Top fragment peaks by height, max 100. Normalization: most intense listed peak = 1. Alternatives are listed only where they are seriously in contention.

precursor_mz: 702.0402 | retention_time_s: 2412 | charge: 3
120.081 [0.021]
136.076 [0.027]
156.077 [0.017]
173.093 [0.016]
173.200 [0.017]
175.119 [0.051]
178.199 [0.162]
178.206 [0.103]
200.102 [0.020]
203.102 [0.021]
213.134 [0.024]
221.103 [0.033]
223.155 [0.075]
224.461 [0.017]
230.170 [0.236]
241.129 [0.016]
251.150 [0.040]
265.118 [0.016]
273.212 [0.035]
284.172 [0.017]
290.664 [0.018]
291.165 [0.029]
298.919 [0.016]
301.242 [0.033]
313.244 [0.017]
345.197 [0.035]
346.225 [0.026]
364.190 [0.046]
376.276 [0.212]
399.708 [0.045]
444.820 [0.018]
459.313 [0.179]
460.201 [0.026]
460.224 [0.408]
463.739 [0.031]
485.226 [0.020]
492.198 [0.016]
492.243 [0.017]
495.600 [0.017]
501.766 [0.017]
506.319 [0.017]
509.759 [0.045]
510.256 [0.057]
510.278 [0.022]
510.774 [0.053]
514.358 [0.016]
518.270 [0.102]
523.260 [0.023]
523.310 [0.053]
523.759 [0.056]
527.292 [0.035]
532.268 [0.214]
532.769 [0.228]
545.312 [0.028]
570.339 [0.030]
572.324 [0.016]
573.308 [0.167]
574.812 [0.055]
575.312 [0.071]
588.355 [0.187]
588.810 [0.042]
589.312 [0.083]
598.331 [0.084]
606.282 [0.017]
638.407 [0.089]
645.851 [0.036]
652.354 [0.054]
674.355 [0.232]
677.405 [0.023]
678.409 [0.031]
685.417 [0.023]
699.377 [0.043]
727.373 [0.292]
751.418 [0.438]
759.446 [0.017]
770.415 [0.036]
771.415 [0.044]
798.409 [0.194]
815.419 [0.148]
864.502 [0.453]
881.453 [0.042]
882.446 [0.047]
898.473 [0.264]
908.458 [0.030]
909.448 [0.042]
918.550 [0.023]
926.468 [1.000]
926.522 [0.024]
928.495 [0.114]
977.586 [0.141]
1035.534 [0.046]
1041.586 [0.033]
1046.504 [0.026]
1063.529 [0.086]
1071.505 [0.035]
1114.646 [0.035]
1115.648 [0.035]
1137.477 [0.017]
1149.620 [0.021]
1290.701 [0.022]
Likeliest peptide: RTPATAEAQHIIYEM(ox)K(tmt) (99%)
Mass error: +0.1 ppm
Matched intensity: 65%
Bonds covered: 11 of 15
Observed mass: 2103.099 Da
Order not shown by the fragments: R1-T5
Peak identities:
926.47 → b9
864.50 → y5-CH4SO
751.42 → y4-CH4SO
727.37 → b7
898.47 → a9
230.17 → whole tag
532.77 → b10^2+ 13C
532.27 → b10^2+
376.28 → y1
798.41 → b8
588.36 → y3-CH4SO
459.31 → y2-CH4SO
815.42 → y4
977.59 → y6-CH4SO
928.50 → y5
1063.53 → b10
598.33 → b6
523.76 → b10-NH3^2+
652.35 → y3
523.31 → y2
1035.53 → a10
364.19 → b7^2+
399.71 → b8^2+
699.38 → a7
588.81 → b11^2+
909.45 → b9-NH3
770.42 → a8
1115.65 → y7-CH4SO 13C
527.29 → b5
1114.65 → y7-CH4SO
1041.59 → y6
463.74 → b9^2+
908.46 → b9-H2O
570.34 → a6
136.08 → imm Y
1046.50 → b10-NH3
523.26 → b10-H2O^2+
290.66 → b6-H2O^2+
241.13 → b2-NH3

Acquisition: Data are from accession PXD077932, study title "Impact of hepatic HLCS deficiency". Source species: Mus musculus. The sample: run type: fraction series; material: liver; genotype: Hlcs floxed; time: 24 h fasted; tmt mix: eGFP-injected control and iCre-injected Hlcs liver knockout; fraction: 12. For digestion, trypsin was used. These are HCD spectra acquired on Orbitrap Fusion Lumos.